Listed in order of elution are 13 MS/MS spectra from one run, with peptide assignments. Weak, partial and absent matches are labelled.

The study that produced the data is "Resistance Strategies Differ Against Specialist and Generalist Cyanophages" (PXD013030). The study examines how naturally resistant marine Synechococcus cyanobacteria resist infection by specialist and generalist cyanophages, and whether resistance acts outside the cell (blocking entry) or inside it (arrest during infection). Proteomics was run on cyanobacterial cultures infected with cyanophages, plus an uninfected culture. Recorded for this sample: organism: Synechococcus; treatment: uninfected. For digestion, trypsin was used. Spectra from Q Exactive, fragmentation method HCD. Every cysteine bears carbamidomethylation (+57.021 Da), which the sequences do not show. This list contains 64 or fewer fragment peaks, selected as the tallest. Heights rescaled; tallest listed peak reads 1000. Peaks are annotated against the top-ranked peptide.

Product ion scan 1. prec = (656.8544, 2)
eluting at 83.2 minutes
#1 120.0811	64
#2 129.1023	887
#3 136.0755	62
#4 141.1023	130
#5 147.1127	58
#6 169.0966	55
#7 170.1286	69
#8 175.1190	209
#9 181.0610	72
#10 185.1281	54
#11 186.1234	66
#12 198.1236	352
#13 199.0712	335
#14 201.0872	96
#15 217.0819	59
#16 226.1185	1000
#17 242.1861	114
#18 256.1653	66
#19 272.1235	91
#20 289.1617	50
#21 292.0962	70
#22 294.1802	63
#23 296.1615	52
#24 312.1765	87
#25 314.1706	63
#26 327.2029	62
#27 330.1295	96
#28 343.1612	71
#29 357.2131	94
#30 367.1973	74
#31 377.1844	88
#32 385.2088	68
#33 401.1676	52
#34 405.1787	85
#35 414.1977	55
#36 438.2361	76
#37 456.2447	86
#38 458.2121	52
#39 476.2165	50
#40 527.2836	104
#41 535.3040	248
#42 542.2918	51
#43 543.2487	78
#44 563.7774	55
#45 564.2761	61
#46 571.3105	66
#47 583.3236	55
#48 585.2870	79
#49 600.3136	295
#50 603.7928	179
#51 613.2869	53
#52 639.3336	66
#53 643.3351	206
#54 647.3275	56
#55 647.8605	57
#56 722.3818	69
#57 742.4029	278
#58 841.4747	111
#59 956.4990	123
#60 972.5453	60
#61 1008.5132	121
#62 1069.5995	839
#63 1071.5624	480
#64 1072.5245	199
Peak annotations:
- y10(2+), 600.31
- y6, 742.40
- y1, 175.12
- y5, 643.34
- y8, 956.50
- b2, 242.19
- y7, 841.47
- b3, 357.21
- y2, 312.18
- b5, 571.31
- y4, 542.29
Match: IKDDVVTMVHR, 99%
Mods: none | Elemental formula: C56H97N17O17S | Explained intensity: 18% | Bonds covered: 9 of 10

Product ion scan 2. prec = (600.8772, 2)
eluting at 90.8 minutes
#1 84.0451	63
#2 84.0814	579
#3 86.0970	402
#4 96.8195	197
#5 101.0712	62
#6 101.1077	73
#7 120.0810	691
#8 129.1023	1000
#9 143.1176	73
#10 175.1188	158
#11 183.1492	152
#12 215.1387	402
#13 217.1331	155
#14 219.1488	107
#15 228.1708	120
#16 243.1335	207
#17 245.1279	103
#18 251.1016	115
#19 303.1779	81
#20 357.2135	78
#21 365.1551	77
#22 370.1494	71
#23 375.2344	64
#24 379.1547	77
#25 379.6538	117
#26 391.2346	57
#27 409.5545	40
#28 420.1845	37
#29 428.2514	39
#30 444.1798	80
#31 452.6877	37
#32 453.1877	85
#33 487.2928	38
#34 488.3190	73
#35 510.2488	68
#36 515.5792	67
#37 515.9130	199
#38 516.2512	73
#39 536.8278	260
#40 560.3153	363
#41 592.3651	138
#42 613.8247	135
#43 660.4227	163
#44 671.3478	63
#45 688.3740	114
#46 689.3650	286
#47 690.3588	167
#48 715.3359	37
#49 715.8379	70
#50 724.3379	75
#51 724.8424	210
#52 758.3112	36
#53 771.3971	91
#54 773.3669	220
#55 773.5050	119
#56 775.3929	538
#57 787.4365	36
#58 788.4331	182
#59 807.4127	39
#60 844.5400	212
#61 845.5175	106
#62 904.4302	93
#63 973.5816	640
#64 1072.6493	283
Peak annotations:
- y1-H2O, 129.10
- Imm-F, 120.08
- y8, 973.58
- Imm-K-NH3, 84.08
- Imm-L/I, 86.10
- y9, 1072.65
- y9(2+), 536.83
- y7, 844.54
- y5, 660.42
- p-NH3(2+), 592.37
- b2, 228.17
- y6, 773.51
- b3, 357.21
- a1, 101.11
- Imm-E-H2O, 84.05
- y3, 391.23
- b4, 428.25
- y8(2+), 487.29
Match: KVEAIIRPFK, 99%
Mods: none | Elemental formula: C57H97N15O13 | Explained intensity: 46% | Bonds covered: 6 of 9

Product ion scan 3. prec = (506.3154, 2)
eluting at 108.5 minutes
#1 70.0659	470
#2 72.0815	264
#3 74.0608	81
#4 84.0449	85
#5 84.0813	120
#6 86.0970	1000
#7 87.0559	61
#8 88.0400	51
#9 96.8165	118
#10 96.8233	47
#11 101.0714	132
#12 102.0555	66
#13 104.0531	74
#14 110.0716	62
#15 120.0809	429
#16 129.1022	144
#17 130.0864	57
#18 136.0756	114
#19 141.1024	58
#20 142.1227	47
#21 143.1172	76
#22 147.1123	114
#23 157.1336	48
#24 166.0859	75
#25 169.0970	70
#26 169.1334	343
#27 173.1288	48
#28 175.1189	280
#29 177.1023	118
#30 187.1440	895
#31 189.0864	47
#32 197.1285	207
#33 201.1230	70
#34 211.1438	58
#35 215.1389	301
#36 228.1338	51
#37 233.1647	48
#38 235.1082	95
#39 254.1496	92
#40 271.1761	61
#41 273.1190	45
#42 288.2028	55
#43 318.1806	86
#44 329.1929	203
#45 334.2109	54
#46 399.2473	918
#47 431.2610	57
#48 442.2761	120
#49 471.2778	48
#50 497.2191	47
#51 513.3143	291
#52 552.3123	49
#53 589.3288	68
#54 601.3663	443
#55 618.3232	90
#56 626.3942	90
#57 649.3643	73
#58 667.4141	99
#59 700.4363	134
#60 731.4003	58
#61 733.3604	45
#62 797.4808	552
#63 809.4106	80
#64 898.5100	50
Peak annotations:
- Imm-L/I, 86.10
- y8(2+), 399.25
- a2, 187.14
- y8, 797.48
- Imm-P, 70.07
- y6, 601.37
- b2, 215.14
- Imm-V, 72.08
- b2-H2O, 197.13
- y1-H2O, 129.10
- y7, 700.44
- Imm-Q, 101.07
- Imm-K-NH3, 84.08
- y1, 147.11
- internal PVG, 254.15
- Imm-Q-NH3, 84.04
- a1, 74.06
- internal LP, 211.14
- y1-NH3, 130.09
- y4, 431.26
- internal VQ, 228.13
Match: TLPVGLGVQK, 98%
Mods: none | Elemental formula: C46H82N12O13 | Explained intensity: 60% | Bonds covered: 5 of 9
Further peaks fit a co-eluting peptide: LTGNLALPGR/2 at m/z 506.30, with y1 175.12, y3 329.19, y4 442.28, y5 513.31, y6 626.39, y9 898.51

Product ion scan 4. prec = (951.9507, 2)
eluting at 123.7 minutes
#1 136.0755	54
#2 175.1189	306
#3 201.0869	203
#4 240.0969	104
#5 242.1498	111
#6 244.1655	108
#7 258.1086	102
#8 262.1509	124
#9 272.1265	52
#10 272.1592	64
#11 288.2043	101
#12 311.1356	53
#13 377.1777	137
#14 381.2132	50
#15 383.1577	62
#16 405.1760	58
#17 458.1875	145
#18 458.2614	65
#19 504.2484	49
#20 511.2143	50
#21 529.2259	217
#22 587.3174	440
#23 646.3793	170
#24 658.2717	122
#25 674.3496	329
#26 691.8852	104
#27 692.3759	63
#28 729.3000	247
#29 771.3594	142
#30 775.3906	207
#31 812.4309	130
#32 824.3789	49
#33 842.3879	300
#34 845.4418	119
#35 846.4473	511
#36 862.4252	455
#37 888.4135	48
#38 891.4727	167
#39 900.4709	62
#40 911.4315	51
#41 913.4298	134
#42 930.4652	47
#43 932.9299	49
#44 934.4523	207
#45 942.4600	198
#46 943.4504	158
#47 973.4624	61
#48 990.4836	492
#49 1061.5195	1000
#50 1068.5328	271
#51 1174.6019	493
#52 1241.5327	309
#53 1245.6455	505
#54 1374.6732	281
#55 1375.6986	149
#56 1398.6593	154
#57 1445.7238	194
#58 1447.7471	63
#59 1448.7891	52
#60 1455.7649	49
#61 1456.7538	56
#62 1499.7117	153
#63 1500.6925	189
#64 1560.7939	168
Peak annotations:
- y10, 1061.52
- y12, 1245.65
- y11, 1174.60
- y9, 990.48
- y8, 862.43
- y5, 587.32
- y6, 674.35
- y1, 175.12
- b8, 842.39
- y13, 1374.67
- b7, 729.30
- b5, 529.23
- y7, 775.39
- b2, 201.09
- y14, 1445.72
- p-NH3(2+), 943.45
- b4, 458.19
- y3, 377.18
- b9, 913.43
- b6, 658.27
- internal EQ-H2O, 240.10
- internal EQ, 258.11
- y9-NH3, 973.46
- internal AEA, 272.13
- b5-H2O, 511.21
- b8-H2O, 824.38
Match: AEEQAEALAQSTSPLSDR, 90%
Mods: none | Elemental formula: C77H127N23O33 | Explained intensity: 60% | Bonds covered: 13 of 17

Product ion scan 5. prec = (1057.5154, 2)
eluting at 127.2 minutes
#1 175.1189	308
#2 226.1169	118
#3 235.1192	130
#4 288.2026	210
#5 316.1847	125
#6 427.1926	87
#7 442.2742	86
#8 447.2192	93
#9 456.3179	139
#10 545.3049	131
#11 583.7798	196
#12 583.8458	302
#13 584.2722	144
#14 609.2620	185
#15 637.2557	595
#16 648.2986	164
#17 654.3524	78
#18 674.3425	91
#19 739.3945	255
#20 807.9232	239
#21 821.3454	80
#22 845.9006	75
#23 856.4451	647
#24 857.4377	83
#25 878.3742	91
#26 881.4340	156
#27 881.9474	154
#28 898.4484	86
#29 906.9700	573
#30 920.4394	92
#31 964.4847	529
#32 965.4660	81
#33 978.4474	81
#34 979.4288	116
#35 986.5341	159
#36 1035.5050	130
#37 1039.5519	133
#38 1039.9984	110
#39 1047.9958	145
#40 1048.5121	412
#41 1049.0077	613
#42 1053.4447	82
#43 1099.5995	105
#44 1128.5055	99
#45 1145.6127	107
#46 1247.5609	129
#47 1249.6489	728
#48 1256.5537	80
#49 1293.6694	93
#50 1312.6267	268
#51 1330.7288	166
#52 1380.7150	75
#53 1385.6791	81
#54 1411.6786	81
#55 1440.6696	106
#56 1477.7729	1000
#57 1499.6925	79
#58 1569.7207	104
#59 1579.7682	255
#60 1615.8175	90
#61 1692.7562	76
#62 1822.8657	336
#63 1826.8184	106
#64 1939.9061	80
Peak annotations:
- y13, 1477.77
- y15(2+), 856.45
- p-NH3(2+), 1049.01
- b6, 637.26
- y16(2+), 906.97
- y17(2+), 964.48
- p-H2O(2+), 1048.51
- y1, 175.12
- y13(2+), 739.39
- y14(2+), 807.92
- y2, 288.20
- a6, 609.26
- y8, 986.53
- y4, 545.30
- internal PH, 235.12
- b14, 1440.67
- b17, 1826.82
- y9, 1099.60
- b15, 1569.72
- b11, 1128.51
- y11, 1293.67
- b9, 878.37
- y5, 674.34
- y16-NH3(2+), 898.45
- b8, 821.35
- b12, 1256.55
- b18, 1939.91
- y12, 1380.72
Match: ADDTPHPSGHIQALEQEIR, 99%
Mods: none | Elemental formula: C89H140N28O32 | Explained intensity: 57% | Bonds covered: 15 of 18

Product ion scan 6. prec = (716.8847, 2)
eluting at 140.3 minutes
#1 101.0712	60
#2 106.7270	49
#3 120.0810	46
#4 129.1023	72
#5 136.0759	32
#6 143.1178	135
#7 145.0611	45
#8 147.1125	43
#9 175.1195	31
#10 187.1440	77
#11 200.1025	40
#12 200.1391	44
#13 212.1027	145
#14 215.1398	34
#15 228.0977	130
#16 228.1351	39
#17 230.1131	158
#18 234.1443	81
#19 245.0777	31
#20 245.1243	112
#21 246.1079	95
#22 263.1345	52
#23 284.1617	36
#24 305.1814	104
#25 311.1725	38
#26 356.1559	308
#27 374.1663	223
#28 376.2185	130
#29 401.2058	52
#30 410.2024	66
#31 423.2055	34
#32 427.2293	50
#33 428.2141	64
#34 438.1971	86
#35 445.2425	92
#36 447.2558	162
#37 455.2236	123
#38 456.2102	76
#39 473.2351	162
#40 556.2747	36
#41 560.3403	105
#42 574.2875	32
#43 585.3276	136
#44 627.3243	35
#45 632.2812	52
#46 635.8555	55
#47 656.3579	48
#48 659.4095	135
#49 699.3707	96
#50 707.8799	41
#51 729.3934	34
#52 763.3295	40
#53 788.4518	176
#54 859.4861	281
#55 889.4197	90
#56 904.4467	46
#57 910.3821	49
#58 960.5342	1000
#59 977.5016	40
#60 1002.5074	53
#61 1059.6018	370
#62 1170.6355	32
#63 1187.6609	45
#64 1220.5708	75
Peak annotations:
- y10, 960.53
- y11, 1059.60
- b4-H2O, 356.16
- y9, 859.49
- b4, 374.17
- y8, 788.45
- b5, 473.24
- y5, 447.26
- internal TQ, 230.11
- internal TQ-H2O, 212.10
- y12-H2O(2+), 585.33
- y7, 659.41
- y4, 376.22
- b3-H2O, 228.10
- b5-H2O, 455.22
- y6, 560.34
- y3, 305.18
- b3, 246.11
- a5, 445.24
- y2, 234.14
- b5-NH3, 456.21
- y1-H2O, 129.10
- Imm-Q, 101.07
- y13-H2O(2+), 635.86
- y12, 1187.66
- b2, 145.06
- internal QV-CO, 200.14
- y1, 147.11
- p-H2O(2+), 707.88
- internal QV, 228.14
- b6-H2O, 556.27
- b6, 574.29
- y12-NH3, 1170.64
Match: SGTQVTAEVIAAASK, 99%
Mods: none | Elemental formula: C60H105N17O23 | Explained intensity: 73% | Bonds covered: 13 of 14

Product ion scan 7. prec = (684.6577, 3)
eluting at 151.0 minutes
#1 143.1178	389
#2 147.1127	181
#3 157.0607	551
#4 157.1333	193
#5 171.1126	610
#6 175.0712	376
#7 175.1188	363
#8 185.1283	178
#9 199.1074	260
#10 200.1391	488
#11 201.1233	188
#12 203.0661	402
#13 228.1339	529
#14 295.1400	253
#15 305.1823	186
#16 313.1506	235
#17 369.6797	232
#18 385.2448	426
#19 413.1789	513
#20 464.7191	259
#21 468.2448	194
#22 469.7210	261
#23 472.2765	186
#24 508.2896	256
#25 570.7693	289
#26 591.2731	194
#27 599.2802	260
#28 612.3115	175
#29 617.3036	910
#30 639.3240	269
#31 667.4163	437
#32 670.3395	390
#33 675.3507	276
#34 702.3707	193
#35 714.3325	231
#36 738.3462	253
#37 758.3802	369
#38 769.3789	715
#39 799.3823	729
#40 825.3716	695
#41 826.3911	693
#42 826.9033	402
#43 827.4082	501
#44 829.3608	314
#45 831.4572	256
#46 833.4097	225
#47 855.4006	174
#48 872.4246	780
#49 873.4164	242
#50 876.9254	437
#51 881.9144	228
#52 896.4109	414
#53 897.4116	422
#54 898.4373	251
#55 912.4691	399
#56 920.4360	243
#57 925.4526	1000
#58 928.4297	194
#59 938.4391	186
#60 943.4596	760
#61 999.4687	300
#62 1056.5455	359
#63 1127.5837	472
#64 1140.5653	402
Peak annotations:
- y16(2+), 925.45
- y16(3+), 617.30
- y7, 799.38
- y13(2+), 769.38
- y15(2+), 876.93
- b2, 203.07
- y8, 912.47
- y6, 670.34
- a2, 175.07
- y11(2+), 639.32
- internal PTN-H2O, 295.14
- internal PTN, 313.15
- y4, 468.24
- y3, 305.18
- y1, 147.11
Match: SDPTNPYHDLIETTYGTK, 99%
Mods: none | Elemental formula: C90H134N22O33 | Explained intensity: 28% | Bonds covered: 10 of 17

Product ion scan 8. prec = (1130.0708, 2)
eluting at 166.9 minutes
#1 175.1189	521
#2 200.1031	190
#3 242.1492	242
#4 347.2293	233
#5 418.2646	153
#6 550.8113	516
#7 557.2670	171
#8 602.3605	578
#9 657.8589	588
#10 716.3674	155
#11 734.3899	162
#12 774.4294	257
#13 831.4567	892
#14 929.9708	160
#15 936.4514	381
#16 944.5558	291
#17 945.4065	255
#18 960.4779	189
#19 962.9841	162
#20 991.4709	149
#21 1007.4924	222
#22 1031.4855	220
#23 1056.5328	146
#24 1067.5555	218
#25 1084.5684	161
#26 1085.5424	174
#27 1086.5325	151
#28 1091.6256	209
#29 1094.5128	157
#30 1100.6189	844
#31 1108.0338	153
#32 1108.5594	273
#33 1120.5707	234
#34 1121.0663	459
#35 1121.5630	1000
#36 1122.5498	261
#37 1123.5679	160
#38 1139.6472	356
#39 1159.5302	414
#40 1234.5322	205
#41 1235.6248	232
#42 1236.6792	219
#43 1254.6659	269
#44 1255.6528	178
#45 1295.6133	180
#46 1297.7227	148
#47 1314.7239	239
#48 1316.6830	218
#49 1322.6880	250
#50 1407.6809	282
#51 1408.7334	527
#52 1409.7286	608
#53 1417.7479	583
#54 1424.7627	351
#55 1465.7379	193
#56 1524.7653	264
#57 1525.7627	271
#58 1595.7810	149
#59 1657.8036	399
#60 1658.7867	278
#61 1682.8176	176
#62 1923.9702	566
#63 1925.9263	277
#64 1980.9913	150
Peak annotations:
- p-NH3(2+), 1121.56
- y10, 1100.62
- y12(2+), 657.86
- y5, 602.36
- y1, 175.12
- y10(2+), 550.81
- p-H2O(2+), 1121.07
- b11, 1159.53
- y17-NH3(2+), 936.45
- y12, 1314.72
Match: ISAVCGELDVDGLRGDIVTNR, 60%

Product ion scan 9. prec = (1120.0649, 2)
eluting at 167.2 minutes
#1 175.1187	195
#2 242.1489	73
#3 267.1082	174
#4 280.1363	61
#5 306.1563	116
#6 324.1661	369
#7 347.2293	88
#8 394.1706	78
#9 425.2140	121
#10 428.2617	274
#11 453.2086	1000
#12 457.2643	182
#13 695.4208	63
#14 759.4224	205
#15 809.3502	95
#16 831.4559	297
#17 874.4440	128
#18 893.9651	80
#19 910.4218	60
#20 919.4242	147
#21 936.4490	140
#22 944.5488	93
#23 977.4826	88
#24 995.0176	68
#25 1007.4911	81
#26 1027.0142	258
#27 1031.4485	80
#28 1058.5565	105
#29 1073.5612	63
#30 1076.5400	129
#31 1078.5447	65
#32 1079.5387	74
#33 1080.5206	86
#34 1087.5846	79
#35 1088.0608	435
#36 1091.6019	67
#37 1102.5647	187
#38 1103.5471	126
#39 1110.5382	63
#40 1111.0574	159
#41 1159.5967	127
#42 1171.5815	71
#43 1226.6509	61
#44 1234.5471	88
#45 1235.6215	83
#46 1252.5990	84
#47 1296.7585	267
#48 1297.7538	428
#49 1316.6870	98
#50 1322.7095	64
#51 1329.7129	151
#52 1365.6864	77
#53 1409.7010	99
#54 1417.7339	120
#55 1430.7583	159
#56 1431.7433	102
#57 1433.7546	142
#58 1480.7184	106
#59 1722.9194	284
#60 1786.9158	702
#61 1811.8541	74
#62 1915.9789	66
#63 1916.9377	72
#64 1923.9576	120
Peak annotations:
- b4, 453.21
- y17, 1786.92
- p-CH4SO(2+), 1088.06
- b3, 324.17
- y17-CH4SO, 1722.92
- y4, 428.26
- y19(2+), 1027.01
- y7, 759.42
- y1, 175.12
- internal HE, 267.11
- p-H2O(2+), 1111.06
- y14, 1430.76
- y13, 1329.71
- y20(2+), 1076.54
- y8, 874.44
- y11, 1159.60
- a4, 425.21
- b3-H2O, 306.16
- b14, 1480.72
- y10, 1058.56
- b7, 809.35
- b10, 1080.52
- b12, 1252.60
- y17(2+), 893.97
- b13, 1365.69
- b17, 1811.85
- y19-CH4SO(2+), 995.02
- y18, 1915.98
- y7-CH4SO, 695.42
- b8, 910.42
Match: SVHEPMQTGITAIDAM(ox)IPVGR, 99%
Mods: oxidation on M16 | Elemental formula: C95H159N27O31S2 | Explained intensity: 60% | Bonds covered: 13 of 20

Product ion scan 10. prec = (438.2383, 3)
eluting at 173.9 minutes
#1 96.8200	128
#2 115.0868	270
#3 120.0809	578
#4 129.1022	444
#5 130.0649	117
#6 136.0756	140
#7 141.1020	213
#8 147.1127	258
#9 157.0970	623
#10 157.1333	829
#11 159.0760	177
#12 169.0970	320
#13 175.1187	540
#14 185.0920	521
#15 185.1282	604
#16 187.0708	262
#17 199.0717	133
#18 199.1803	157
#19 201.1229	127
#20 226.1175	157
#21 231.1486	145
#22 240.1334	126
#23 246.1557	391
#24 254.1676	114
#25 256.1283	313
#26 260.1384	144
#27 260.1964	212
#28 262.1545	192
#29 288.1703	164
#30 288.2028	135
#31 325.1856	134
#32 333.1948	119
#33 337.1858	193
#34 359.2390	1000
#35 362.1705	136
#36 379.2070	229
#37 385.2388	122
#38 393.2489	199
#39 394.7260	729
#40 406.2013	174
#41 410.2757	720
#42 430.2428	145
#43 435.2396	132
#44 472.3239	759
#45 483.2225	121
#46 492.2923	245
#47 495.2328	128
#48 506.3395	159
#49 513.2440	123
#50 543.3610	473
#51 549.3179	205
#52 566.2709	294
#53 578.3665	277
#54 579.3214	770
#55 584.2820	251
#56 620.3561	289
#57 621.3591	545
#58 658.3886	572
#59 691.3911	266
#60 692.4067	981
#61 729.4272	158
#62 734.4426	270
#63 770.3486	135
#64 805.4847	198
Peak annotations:
- y3, 359.24
- y4, 472.32
- y6, 658.39
- y1, 175.12
- y5, 543.36
- y2, 246.16
- b6-H2O, 566.27
- b6, 584.28
- y7, 729.43
- internal GPA, 226.12
- a2, 260.14
- b8, 770.35
- b5-H2O, 495.23
- internal PAA, 240.13
- b5, 513.24
Match: TWGPAAADALLAR, 99%
Mods: none | Elemental formula: C59H93N17O17 | Explained intensity: 27% | Bonds covered: 8 of 12
Further peaks fit a co-eluting peptide: KLPAPALDFVLK/3 at m/z 437.94, with y1 147.11, y2 260.20, b4 410.28, b6 578.37, y5 621.36, y6 734.44, y7 805.48

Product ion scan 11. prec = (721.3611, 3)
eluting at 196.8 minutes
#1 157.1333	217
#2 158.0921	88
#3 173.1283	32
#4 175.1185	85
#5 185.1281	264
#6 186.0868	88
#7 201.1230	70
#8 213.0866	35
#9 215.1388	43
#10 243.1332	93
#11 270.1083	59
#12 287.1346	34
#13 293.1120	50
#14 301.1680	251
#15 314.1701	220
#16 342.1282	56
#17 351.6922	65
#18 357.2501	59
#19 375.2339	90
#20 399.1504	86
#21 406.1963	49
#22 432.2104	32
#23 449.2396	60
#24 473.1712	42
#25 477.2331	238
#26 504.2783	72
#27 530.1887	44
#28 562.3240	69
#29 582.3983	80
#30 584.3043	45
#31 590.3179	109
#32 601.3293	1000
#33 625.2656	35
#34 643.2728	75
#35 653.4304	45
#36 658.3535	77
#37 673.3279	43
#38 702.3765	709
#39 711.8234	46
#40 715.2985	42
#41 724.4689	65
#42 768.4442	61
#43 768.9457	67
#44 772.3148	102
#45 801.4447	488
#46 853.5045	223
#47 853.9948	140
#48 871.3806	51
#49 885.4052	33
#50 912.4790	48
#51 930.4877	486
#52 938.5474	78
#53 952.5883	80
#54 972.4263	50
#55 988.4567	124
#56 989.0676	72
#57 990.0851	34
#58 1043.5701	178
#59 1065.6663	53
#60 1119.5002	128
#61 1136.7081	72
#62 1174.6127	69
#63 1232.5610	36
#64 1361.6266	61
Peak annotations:
- y5, 601.33
- y6, 702.38
- y7, 801.44
- y8, 930.49
- b2, 185.13
- y5(2+), 301.17
- b4, 477.23
- b3, 314.17
- a2, 157.13
- y9, 1043.57
- b10, 1119.50
- b9, 988.46
- b5, 590.32
- internal LE, 243.13
- y3, 375.23
- y1-NH3, 158.09
- internal GPDE, 399.15
- y1, 175.12
- y4, 504.28
- internal VT, 201.12
- a5, 562.32
- y10, 1174.61
- y6(2+), 351.69
- b12, 1361.63
- a4, 449.24
- internal GPD, 270.11
- internal PDE, 342.13
- internal EY, 293.11
- internal LEY, 406.20
- y8-H2O, 912.48
- y5-NH3, 584.30
- internal LE-CO, 215.14
- internal PDEMLE, 715.30
- internal PDEM, 473.17
- internal PD, 213.09
- internal VT-CO, 173.13
Match: ALEYIGPDEMLEVTPESIR, 99%
Mods: none | Elemental formula: C95H152N22O33S | Explained intensity: 76% | Bonds covered: 13 of 18

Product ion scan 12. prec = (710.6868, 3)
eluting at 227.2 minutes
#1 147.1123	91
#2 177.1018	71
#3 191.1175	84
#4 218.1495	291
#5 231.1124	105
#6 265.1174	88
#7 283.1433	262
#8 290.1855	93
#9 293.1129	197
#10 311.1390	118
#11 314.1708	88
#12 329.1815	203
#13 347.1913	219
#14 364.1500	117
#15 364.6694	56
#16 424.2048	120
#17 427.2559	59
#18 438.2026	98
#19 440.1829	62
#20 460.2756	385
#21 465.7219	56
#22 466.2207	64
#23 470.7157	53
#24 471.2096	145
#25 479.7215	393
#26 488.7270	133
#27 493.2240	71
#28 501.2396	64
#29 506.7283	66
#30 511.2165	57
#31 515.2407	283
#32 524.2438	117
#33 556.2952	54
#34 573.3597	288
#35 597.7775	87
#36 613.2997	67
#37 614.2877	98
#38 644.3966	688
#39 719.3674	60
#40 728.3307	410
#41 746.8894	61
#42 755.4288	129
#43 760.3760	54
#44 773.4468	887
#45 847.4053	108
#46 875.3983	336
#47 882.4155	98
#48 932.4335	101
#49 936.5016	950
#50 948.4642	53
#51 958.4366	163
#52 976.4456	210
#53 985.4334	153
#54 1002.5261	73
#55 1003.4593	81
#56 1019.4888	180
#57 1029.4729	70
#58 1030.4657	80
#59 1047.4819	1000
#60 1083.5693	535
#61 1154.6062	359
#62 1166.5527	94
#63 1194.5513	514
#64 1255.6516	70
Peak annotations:
- b10, 1047.48
- y8, 936.50
- y6, 644.40
- y9, 1083.57
- b11, 1194.55
- b7, 728.33
- b9-H2O(2+), 479.72
- y4, 460.28
- y10, 1154.61
- b8, 875.40
- y2, 218.15
- y5, 573.36
- b10-H2O(2+), 515.24
- internal FY-CO, 283.14
- y3, 347.19
- b9, 976.45
- y3-H2O, 329.18
- internal YE, 293.11
- a10, 1019.49
- b9-H2O, 958.44
- b9(2+), 488.73
- y7-H2O, 755.43
- internal FY, 311.14
- internal YEA, 364.15
- b10(2+), 524.24
- a8, 847.41
- b8(2+), 438.20
- b6, 614.29
- a11, 1166.55
- y1, 147.11
- internal YE-CO, 265.12
- internal EAL, 314.17
- b11(2+), 597.78
- b10-NH3, 1030.47
- y11, 1255.65
- b10-H2O, 1029.47
- internal FYE, 440.18
- internal EALL, 427.26
- internal AFYE, 511.22
- b7(2+), 364.67
Match: DGGDRLNFTAFYEALLEAK, 99%
Mods: none | Elemental formula: C96H144N24O31 | Explained intensity: 78% | Bonds covered: 12 of 18

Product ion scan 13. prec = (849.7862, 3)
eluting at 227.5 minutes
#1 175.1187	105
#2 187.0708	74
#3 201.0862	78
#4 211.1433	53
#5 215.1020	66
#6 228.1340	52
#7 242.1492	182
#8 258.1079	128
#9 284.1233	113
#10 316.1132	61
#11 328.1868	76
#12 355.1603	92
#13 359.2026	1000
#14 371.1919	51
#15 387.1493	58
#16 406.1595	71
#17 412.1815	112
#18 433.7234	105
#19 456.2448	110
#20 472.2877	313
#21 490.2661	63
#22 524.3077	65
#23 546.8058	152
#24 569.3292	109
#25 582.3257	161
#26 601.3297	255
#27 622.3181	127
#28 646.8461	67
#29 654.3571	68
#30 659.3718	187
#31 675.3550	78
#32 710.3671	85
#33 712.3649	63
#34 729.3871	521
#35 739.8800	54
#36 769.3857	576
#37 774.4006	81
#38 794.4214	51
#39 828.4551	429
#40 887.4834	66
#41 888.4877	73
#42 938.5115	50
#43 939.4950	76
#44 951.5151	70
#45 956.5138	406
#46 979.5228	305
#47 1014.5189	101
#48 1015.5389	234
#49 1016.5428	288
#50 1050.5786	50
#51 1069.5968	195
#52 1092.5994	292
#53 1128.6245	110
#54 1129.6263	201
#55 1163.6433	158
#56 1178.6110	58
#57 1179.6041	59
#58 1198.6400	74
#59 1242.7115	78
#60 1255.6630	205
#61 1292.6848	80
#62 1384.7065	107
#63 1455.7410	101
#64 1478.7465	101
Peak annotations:
- y3, 359.20
- b8, 769.39
- y6, 729.39
- y7, 828.46
- y8, 956.51
- y4, 472.29
- b10, 979.52
- b11, 1092.60
- y5, 601.33
- y11, 1255.66
- y9, 1069.60
- internal LQ, 242.15
- b12, 1163.64
- internal QE, 258.11
- b7, 622.32
- b3, 284.12
- b5, 412.18
- y12, 1384.71
- y1, 175.12
- y13, 1455.74
- b15, 1478.75
- b4, 355.16
- b13, 1292.68
- internal AE, 201.09
- y8-NH3, 939.50
- internal EG, 187.07
- y10, 1198.64
- internal PLLAE, 524.31
- y6-NH3, 712.36
- internal EGE, 316.11
- internal AEGE, 387.15
- internal PL, 211.14
- y4-NH3(2+), 228.13
- internal ELQ, 371.19
- y8-H2O, 938.51
Match: DPAAGPLFPLLAEGELQVQELPSR, 85%; PDAAGPLFPLLAEGELQVQELPSR, 15%
The peaks leave doubt about the order of one residue pair.
Mods: none | Elemental formula: C115H183N29O36 | Explained intensity: 69% | Bonds covered: 18 of 23